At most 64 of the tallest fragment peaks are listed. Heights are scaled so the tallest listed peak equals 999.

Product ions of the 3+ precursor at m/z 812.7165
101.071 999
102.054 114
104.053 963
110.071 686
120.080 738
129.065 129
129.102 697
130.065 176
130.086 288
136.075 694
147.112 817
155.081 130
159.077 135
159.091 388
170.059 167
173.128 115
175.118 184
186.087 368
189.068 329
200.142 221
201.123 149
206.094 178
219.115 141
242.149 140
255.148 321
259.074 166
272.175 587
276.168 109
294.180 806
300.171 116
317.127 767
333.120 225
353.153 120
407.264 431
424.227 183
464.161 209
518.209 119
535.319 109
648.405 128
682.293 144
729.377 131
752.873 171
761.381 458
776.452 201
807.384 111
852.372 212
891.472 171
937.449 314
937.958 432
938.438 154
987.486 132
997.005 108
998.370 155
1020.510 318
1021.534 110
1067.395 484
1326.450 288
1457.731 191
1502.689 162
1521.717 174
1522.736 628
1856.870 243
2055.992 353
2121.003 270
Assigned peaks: 101.071 imm(Q), 102.054 imm(E), 104.053 imm(M), 110.071 imm(H), 120.080 imm(F), 129.102 y1-H2O, 130.086 y1-NH3, 147.112 y1, 189.068 b2, 276.168 y2-H2O, 294.180 y2, 317.127 b3, 333.120 internal-GQM(+15.99), 353.153 internal-TNH, 407.264 y3, 464.161 b4, 535.319 y4, 648.405 y5, 752.873 y13-NH3++, 761.381 y13++, 937.449 y16++, 937.958 y16++ M+1, 1856.870 y16-NH3
Interpretation: MGQM(+15.99)VTNHPGTM(+15.99)VEDQLQLFK
ID confidence: 0.90
Could also be: M(+15.99)GQMVTNHPGTM(+15.99)VEDQLQLFK - 0.05
Chemical formula: C103H166N28O34S3
Mass error: -0.3 ppm
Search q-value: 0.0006

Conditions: The protease here was trypsin. Spectra were acquired on Q Exactive. The peak lists were processed by MaxQuant, which moves fragments of known charge to their 1+ m/z.